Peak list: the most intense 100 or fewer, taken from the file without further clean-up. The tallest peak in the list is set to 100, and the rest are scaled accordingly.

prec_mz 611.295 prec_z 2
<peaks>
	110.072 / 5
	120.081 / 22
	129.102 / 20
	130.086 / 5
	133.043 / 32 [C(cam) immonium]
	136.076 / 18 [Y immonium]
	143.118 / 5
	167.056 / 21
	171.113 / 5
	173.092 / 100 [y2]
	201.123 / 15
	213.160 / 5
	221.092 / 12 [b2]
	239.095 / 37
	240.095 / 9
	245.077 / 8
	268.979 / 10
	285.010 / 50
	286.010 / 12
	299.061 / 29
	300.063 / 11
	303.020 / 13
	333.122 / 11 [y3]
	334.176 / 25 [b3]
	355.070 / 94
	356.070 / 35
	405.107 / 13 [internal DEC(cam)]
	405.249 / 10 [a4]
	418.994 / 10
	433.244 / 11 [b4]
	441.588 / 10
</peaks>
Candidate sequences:
1. YGIVVIDEC(cam)PG [99%]
Modifications: carbamidomethylation on C9
Formula: C54H84N12O18S
Theoretical neutral mass: 1220.5747 Da
Cleavages seen: 5 of 10
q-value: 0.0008
From protein: Beta-glucuronidase (Gusb, P06760)
Residues: 395-405
Species: Rattus norvegicus
Specificity: one end was not made by the enzyme
Residues the ladder does not order: Y1-G2, V5-E8, P10-G11

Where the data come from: The sample was taken from Rattus norvegicus. The sample: method: nanoLC-MS/MS, data-dependent acquisition, label-free. Enzyme: trypsin.